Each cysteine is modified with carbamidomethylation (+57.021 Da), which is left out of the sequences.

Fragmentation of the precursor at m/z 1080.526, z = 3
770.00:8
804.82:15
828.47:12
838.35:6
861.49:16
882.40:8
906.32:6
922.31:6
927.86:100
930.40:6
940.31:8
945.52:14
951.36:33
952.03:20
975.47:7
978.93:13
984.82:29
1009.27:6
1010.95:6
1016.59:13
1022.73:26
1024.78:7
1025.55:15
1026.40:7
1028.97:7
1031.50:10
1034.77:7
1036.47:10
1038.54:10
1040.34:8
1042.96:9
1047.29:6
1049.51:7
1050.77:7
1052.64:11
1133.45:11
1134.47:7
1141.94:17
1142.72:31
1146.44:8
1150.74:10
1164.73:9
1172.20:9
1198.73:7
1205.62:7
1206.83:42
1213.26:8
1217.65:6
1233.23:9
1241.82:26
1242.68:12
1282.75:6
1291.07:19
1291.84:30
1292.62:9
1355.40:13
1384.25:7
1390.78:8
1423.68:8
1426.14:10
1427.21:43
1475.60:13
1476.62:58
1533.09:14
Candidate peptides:
#1 DFFNGKEPCKSINPDEAVAYGAAVQAAVLTG (90%)
Mods: only the fixed ones; Molecular formula: C143H219N37O47S; Theoretical neutral mass: 3238.5605 Da; Backbone bonds with an ion: 10 of 30; Measured neutral mass: 3238.556 Da
Labelled peaks:
838.35  b7+
927.86  b26+++
951.36  b27+++
975.47  b17++
1141.94  b20++
1205.62  b10-H2O+
1241.82  b23++
1291.07  b24++
1355.40  b25++
1390.78  b26++
1423.68  b12+
1426.14  b27++
1475.60  b28++

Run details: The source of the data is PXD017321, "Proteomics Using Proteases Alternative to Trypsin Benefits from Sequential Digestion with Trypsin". Material from Schizosaccharomyces pombe OY26 was analysed. Fragment spectra were generated by CID and measured on LTQ Orbitrap Elite. Fragments were measured at unit resolution, so match them within 0.5 m/z.